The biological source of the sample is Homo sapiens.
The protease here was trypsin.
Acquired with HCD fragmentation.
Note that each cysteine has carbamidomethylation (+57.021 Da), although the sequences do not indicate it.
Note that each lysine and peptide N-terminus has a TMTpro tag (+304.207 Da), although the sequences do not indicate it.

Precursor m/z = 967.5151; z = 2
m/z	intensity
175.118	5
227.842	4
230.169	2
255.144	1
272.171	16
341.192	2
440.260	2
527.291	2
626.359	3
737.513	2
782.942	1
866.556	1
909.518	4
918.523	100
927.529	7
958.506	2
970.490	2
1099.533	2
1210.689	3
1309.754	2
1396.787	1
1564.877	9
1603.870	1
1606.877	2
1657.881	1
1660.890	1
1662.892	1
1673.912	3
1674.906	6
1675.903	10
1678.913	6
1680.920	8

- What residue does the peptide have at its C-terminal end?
  R, that is, arginine.

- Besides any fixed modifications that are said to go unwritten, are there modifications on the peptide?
  Yes. Modification entry: phosphorylation on S9.

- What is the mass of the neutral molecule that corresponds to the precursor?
  1933.016 Da, calculated as (m/z − 1.00728) × 2.

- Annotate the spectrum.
  y_1 +R 175.12
y_2 +P 272.17
b_1 +K 737.51
b_2 +E 866.56
b_5 +QSE 1210.69
b_6 +V 1309.75
b_7 +S 1396.79
y_2-NH3 255.14
y_3-H3PO4 341.19
y_4-H3PO4 440.26
y_5-H3PO4 527.29
y_6-H3PO4 626.36
y_9-H3PO4 970.49
y_10-H3PO4 1099.53
b_9-H3PO4 1564.88
b_9-H3PO4++ 782.94
precursor-H3PO4++ 918.52
precursor-H2O++ 958.51

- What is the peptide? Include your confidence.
  KEQSEVSVS(ph)PR
Estimated probability: 0.99